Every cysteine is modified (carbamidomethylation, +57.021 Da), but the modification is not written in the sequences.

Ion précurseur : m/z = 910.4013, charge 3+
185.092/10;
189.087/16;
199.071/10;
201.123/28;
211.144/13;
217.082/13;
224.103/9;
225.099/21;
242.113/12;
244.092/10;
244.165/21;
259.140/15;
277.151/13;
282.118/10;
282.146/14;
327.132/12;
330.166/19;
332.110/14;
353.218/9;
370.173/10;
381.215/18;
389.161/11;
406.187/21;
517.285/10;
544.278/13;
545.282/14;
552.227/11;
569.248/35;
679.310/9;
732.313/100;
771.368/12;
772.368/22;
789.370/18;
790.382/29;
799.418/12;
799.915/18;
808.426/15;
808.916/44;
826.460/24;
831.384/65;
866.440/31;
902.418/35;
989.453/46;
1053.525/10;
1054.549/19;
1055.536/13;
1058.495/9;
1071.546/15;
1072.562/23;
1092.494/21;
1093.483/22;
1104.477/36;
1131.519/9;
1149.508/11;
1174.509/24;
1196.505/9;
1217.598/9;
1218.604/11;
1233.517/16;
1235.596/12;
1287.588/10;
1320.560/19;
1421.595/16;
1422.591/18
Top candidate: SSSTAYM(+15.99)HLNSLTSEDSAVYYCAR 85%
Modifications: oxidation on M7
Elemental formula: C114H173N31O43S2
Precursor error: +2.8 ppm
Backbone bonds with an ion: 10 of 23
Order not shown by the fragments: S1-L12, C22-R24
Peak assignments:
244.092  b3-H2O
332.110  int SED
389.161  y3-NH3
406.187  y3
552.227  y4-NH3
569.248  y4
732.313  y5
831.384  y6
902.418  y7
989.453  y8
1104.477  y9
1233.517  y10
1320.560  y11
1421.595  y12
1422.591  y12 isotope

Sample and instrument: The digestion used trypsin. Mass spectrometer: Q Exactive. Fragmentation method: HCD.